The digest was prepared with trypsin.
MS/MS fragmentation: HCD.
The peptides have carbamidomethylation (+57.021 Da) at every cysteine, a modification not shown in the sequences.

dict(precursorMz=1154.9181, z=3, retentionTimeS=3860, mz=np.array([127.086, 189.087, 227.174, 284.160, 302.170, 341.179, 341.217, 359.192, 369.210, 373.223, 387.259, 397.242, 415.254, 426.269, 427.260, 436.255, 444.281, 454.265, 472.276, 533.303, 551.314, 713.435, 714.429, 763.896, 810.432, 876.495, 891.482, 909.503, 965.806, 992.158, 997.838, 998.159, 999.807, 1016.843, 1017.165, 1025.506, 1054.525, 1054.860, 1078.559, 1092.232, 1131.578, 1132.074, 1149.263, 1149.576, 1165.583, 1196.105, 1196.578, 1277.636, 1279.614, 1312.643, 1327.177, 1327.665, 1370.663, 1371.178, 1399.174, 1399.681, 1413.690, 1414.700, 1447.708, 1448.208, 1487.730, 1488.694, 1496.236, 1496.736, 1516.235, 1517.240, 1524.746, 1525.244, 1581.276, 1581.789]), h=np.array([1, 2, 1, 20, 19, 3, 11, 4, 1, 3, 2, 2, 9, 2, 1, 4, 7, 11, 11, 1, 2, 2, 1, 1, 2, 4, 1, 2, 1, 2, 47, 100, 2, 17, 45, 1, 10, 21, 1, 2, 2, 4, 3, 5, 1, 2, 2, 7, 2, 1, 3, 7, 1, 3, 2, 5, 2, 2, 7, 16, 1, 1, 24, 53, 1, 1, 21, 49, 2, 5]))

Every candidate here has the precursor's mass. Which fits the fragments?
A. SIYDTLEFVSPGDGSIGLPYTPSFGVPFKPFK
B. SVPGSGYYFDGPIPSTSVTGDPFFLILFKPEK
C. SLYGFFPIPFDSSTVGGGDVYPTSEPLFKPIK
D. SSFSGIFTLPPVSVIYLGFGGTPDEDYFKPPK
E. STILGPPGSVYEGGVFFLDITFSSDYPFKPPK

Candidate E.

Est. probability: 99%
Explained peaks: [(1496.74, "y27^2+ M+1"), (1525.24, "y28^2+ M+1"), (1496.24, "y27^2+"), (1054.86, "y29^3+ M+1"), (1524.75, "y28^2+"), (284.16, "b3-18"), (302.17, "b3"), (1448.21, "y26^2+ M+1"), (454.27, "b5-18"), (472.28, "b5"), (341.22, "y3"), (1054.53, "y29^3+"), (415.25, "b4"), (1277.64, "y22^2+"), (1447.71, "y26^2+"), (444.28, "a5"), (1581.79, "y29^2+ M+1"), (1399.68, "y25^2+ M+1"), (876.50, "y7"), (1132.07, "y20^2+ M+1"), (1149.26, "precursor-17^3+"), (373.22, "internal-PFK"), (1327.18, "y23^2+"), (341.18, "internal-PGSV"), (1092.23, "y30^3+"), (387.26, "a4"), (1196.11, "y21^2+"), (189.09, "b2"), (1131.58, "y20^2+"), (713.44, "y6"), (551.31, "b6-18"), (1414.70, "b15"), (909.50, "b10"), (1581.28, "y29^2+"), (1399.17, "y25^2+"), (397.24, "b4-18"), (810.43, "b9"), (1413.69, "y12"), (1165.58, "y10"), (1487.73, "y27-17^2+"), (891.48, "b10-18"), (1370.66, "y24^2+"), (763.90, "y13^2+"), (1078.56, "y9"), (1516.24, "y28-17^2+"), (1312.64, "y11")]